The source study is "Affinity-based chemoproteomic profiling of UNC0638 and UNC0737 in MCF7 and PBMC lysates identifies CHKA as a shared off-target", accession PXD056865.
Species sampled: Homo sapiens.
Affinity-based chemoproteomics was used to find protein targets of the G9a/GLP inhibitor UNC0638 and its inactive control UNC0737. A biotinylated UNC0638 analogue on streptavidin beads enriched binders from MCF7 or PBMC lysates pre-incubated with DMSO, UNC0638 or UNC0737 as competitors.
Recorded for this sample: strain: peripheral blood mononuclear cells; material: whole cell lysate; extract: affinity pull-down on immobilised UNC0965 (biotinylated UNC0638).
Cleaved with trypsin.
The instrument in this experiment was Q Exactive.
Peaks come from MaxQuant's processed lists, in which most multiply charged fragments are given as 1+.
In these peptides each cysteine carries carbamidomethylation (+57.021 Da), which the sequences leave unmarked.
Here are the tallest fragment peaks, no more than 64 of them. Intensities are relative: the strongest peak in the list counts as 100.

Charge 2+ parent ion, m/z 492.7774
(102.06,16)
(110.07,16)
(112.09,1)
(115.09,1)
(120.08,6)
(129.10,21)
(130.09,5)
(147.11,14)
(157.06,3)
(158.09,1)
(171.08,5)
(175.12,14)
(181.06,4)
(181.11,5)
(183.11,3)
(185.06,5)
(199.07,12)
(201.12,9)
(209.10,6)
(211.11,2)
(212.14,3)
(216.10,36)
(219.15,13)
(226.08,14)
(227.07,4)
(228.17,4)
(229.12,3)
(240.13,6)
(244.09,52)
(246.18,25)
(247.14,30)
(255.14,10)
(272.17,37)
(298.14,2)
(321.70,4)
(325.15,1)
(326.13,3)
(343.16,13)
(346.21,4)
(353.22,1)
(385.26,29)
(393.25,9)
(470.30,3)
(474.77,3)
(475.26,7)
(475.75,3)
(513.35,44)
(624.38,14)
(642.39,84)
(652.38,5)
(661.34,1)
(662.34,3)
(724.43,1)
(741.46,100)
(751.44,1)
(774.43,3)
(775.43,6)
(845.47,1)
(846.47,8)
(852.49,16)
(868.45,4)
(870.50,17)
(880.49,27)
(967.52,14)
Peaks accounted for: 175.12 (y1 +R); 272.17 (y2 +P); 385.26 (y3 +L); 513.35 (y4 +K); 642.39 (y5 +E); 321.70 (y5++); 741.46 (y6 +V); 870.50 (y7 +E); 244.09 (b2 +NE); 343.16 (b3 +V); 158.09 (y1-NH3); 255.14 (y2-NH3); 624.38 (y5-H2O); 724.43 (y6-NH3); 852.49 (y7-H2O); 226.08 (b2-H2O); 227.07 (b2-NH3); 325.15 (b3-H2O); 326.13 (b3-NH3); 216.10 (a2); 201.12 (internal-EV-CO); 211.11 (internal-EV-H2O); 229.12 (internal-EV); 470.30 (internal-VEKL); 102.06 (immonium E); 112.09 (immonium R-NH3)
Sequences that fit:
  NEVEKLPR | 99%
Mods: none | Formula: C42H73N13O14 | Explained intensity: 65% | Backbone bonds with an ion: 7 of 7